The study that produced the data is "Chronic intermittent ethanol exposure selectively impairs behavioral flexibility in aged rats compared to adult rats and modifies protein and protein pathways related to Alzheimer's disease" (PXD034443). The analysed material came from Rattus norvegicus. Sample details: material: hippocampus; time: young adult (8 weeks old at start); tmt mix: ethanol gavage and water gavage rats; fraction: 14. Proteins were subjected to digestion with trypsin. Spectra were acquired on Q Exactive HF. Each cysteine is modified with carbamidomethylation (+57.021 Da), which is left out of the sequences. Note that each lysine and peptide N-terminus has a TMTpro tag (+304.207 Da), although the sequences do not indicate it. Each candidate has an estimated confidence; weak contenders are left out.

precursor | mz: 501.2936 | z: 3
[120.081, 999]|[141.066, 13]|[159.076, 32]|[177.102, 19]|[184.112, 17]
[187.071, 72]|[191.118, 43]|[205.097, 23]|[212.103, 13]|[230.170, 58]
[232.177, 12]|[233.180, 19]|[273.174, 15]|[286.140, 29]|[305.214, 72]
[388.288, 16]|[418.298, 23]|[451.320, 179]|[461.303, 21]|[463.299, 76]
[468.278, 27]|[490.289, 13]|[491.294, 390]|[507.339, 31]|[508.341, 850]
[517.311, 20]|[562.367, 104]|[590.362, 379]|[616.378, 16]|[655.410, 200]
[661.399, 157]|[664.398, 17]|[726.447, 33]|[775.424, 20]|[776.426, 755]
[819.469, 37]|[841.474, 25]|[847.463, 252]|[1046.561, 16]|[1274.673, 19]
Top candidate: WVADAFGK
Assignment confidence: 0.99
Modified residues: only the fixed ones
Monoisotopic mass: 1500.8586 Da
Error: +0.2 ppm
Matched intensity: 92%
Bond coverage: 7 of 7
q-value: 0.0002
Protein: H(+)/Cl(-) exchange transporter 4 (Clcn4, P51794)
Position in protein: 548-555
Protein's organism: Rattus norvegicus
Precursor neutral mass: 1500.859 Da
Residues the ladder does not order: none
Peaks accounted for: 120.08 [Imm-F], 508.34 [y2], 776.43 [b4], 491.29 [b1], 590.36 [b2], 847.46 [b5], 655.41 [y3], 451.32 [y1], 661.40 [b3], 562.37 [a2], 463.30 [a1], 187.07 [int(AD)], 305.21 [cleaved tag], 819.47 [a5], 726.45 [y4], 159.08 [int(AD-CO)], 286.14 [int(VAD)], 841.47 [y5], 205.10 [int(FG)], 177.10 [int(FG-CO)]